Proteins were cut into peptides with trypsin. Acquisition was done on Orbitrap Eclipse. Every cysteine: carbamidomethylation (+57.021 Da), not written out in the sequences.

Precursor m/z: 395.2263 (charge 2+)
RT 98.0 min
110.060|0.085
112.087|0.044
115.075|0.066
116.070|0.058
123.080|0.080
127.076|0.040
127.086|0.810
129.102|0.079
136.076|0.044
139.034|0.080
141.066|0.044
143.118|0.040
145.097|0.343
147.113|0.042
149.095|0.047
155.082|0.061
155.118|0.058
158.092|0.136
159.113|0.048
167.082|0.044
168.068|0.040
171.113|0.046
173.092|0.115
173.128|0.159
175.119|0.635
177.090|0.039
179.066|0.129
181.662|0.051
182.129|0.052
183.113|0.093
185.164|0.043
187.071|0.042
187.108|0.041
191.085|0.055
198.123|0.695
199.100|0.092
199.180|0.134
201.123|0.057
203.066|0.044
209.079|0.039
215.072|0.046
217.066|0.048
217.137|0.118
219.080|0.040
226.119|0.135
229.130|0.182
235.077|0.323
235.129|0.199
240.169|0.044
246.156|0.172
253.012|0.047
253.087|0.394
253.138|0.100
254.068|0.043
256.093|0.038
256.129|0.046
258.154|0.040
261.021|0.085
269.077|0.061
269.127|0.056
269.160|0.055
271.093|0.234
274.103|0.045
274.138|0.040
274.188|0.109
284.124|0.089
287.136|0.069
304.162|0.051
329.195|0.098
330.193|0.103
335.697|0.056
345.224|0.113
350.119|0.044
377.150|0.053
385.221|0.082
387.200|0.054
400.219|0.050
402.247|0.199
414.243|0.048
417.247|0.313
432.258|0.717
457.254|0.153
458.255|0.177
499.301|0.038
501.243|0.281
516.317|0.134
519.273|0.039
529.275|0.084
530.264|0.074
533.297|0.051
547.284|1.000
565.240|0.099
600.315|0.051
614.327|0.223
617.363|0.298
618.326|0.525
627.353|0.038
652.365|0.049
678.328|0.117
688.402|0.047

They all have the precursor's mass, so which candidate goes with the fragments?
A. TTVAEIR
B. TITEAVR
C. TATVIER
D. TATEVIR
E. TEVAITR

C = TATVIER. Per candidate, the matched b and y ions number 3 for A, 4 for B, 8 for C, 6 for D and 2 for E.

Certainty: 99%
Annotated peaks:
175.119,y1 +R
304.162,y2 +E
417.247,y3 +I
516.317,y4 +V
617.363,y5 +T
688.402,y6 +A
173.092,b2 +TA
274.138,b3 +T
158.092,y1-17
287.136,y2-17
400.219,y3-17
335.697,y6-18(2+)
155.082,b2-18
256.129,b3-18
145.097,a2
112.087,R-17 immonium